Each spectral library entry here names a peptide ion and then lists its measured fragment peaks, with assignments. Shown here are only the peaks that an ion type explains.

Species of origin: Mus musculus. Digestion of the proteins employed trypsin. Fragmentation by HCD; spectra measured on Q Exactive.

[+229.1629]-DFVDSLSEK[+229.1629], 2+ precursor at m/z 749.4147
<pre>
1) 120.081 0.06 <imm(F)>
2) 230.170 1.00 <intact tag>
3) 345.197 0.83 <b1>
4) 376.276 0.50 <y1>
5) 464.271 0.30 <a2>
6) 487.309 0.03 <y2-H2O>
7) 492.266 0.45 <b2>
8) 505.319 0.13 <y2>
9) 563.338 0.12 <a3>
10) 574.338 0.02 <y3-H2O>
11) 591.334 0.21 <b3>
12) 592.350 0.32 <y3>
13) 705.433 0.09 <y4>
14) 706.361 0.64 <b4>
15) 740.413 0.02 <parent-H2O^2+>
16) 765.395 0.02 <a5>
17) 774.456 0.02 <y5-H2O>
18) 775.386 0.06 <b5-H2O>
19) 775.446 0.01 <y5-NH3>
20) 792.466 0.43 <y5>
21) 793.393 0.17 <b5>
22) 878.484 0.05 <a6>
23) 888.470 0.06 <b6-H2O>
24) 906.480 0.10 <b6>
25) 907.488 0.19 <y6>
26) 975.498 0.05 <b7-H2O>
27) 993.512 0.05 <b7>
28) 1006.563 0.08 <y7>
29) 1104.539 0.03 <b8-H2O>
30) 1122.551 0.03 <b8>
31) 1153.634 0.06 <y8>
32) 1154.635 0.08 <y8 iso1>
</pre>
Estimated probability: 99%